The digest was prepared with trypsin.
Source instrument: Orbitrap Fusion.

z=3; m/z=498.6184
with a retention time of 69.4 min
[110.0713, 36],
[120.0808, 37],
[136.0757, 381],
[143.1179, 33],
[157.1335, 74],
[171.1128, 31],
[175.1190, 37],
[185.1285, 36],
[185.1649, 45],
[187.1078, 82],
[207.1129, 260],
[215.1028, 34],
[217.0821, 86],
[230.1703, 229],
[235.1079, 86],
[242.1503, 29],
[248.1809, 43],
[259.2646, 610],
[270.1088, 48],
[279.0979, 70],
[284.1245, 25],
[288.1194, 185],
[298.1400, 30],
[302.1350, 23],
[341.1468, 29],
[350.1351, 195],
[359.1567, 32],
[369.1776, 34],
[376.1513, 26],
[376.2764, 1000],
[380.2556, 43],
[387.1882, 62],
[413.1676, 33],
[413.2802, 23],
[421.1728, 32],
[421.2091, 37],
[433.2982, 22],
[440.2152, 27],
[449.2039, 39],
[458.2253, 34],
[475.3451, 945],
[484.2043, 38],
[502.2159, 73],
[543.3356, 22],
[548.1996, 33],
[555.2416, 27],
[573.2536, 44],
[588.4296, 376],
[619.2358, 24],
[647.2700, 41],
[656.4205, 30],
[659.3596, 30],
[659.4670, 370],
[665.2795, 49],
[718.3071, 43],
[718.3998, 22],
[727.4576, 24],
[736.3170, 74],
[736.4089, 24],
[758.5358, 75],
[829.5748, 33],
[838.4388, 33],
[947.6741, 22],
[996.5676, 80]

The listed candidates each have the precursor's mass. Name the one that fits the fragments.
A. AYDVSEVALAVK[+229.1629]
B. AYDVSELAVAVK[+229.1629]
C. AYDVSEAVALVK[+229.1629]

Final answer: C, AYDVSEAVALVK[+229.1629].

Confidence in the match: 99%
Peak assignments: 376.2764: y1, 475.3451: y2, 588.4296: y3, 659.4670: y4, 758.5358: y5, 829.5748: y6, 235.1079: b2, 350.1351: b3, 449.2039: b4, 665.2795: b6, 736.3170: b7, 647.2700: b6-H2O, 718.3071: b7-H2O, 207.1129: a2, 421.2091: a4, 143.1179: int. AV-CO, 157.1335: int. AL-CO, 171.1128: int. AV, 185.1285: int. AL, 187.1078: int. VS, 215.1028: int. DV, 217.0821: int. SE, 242.1503: int. AVA, 270.1088: int. SEA-H2O, 279.0979: int. YD, 284.1245: int. DVS-H2O, 288.1194: int. SEA, 302.1350: int. DVS, 387.1882: int. VSEA, 136.0757: Imm-Y, 230.1703: whole tag